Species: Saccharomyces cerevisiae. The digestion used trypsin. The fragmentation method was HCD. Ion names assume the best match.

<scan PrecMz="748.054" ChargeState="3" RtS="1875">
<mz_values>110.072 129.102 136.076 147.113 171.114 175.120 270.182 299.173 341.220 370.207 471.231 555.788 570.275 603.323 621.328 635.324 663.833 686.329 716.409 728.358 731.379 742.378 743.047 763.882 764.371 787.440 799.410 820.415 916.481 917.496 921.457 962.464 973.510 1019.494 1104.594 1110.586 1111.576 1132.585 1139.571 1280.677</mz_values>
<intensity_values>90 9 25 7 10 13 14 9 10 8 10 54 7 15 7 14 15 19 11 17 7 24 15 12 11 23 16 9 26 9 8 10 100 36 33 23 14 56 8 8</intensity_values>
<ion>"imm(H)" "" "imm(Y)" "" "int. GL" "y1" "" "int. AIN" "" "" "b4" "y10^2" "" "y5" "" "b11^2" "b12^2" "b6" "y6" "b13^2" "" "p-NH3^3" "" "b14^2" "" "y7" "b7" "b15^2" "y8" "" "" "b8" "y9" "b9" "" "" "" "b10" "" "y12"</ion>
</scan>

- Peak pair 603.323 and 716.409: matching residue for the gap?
  The peaks are 113.086 apart, matching leucine or isoleucine (L/I) with residue mass 113.084.

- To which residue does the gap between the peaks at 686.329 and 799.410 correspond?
  Gap 113.081: leucine or isoleucine (L/I), residue mass 113.084.

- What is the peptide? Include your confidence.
  - GRQESQLYGLHGEAINSINR (prob. 0.99)

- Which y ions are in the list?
  y1, y5, y6, y7, y8, y9, y10 and y12.

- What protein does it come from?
  Kynurenine 3-monooxygenase (BNA4, P38169), residues 90 to 109.

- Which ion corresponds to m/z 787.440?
  It is y7 at m/z 787.440: the last 7 residues (AINSINR), charge 1+.